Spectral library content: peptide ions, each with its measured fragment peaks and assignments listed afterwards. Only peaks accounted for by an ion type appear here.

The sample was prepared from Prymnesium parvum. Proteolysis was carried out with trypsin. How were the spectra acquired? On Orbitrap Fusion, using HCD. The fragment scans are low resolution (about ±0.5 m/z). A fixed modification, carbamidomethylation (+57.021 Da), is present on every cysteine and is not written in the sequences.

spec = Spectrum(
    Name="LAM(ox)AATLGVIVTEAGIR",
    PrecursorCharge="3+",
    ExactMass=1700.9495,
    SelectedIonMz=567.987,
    mz=np.array([745.40,646.36,416.26,545.35,858.50,727.41,844.52,185.08,175.10,345.20,826.37,688.31,332.29,271.14,270.15,575.43,660.36,375.23,1014.49]),
    intensity=np.array([100.0,90.8,42.2,33.0,30.5,26.4,17.5,16.0,15.6,14.6,11.5,7.5,7.0,6.6,5.8,5.4,5.3,5.2,4.7]),
    ann=["y7 or b8","y6","y4","y5","y8","y7-H2O or b8-H2O","b9","b2","y1","y3","b9-H2O","b7","b3","y2-NH3","y2-H2O","b6","a7","a4","y10"]
)
Probability: 99%

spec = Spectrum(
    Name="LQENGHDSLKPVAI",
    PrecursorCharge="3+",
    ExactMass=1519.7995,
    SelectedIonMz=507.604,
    mz=np.array([399.26,242.16,132.16,203.17,225.11,640.35,881.38,527.33,842.52,704.34,695.44,727.38]),
    intensity=np.array([100.0,83.3,77.9,73.5,65.9,46.3,40.6,34.6,31.8,29.8,25.7,20.2]),
    ann=["y4","b2","y1","y2","b2-NH3","y6 or y12^2","b8","y5","y8","y13^2","b13^2 or y13-H2O^2","y7"]
)
Probability: 99%

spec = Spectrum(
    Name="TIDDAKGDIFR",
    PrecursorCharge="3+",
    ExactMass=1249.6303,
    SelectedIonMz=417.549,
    mz=np.array([187.18,607.36,175.10,435.35,215.15,436.22,158.14,197.19,120.16,735.57,322.18,806.43]),
    intensity=np.array([100.0,34.0,28.6,21.1,11.8,8.6,8.4,7.8,7.6,7.6,6.0,4.1]),
    ann=["a2","y5","y1","y3","b2","y3 M+1","y1-NH3","b2-H2O","F immonium","y6","y2","y7"]
)
Probability: 99%

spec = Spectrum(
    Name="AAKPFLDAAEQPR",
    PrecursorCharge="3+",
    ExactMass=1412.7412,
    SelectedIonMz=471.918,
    mz=np.array([272.14,600.36,529.33,515.33,400.25,671.40,786.39,743.49,175.20,143.10,672.36,601.36,382.24,511.29,120.03,628.34,157.13]),
    intensity=np.array([100.0,91.6,85.0,67.5,62.9,59.3,48.9,37.4,36.9,28.1,24.5,21.6,13.0,12.4,12.2,11.0,10.9]),
    ann=["y2","y5","y4","b5","y3","y6","y7","b7","y1","b2","y6 M+1","y5 M+1","y3-H2O","y4-H2O","F immonium","b6","y1-H2O"]
)
Probability: 99%

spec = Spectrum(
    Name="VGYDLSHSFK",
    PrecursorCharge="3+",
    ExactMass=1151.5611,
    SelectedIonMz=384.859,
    mz=np.array([136.15,110.08,129.12,147.11,381.21,120.08,294.19,605.36,157.15,518.26,833.43,435.10,718.40]),
    intensity=np.array([100.0,21.2,17.4,10.1,10.0,10.0,9.3,8.3,7.5,5.5,4.4,3.3,3.2]),
    ann=["Y immonium","H immonium","a2 or y1-H2O","y1","y3","F immonium","y2","y5","b2","y4","y7","b4","y6"]
)
Probability: 99%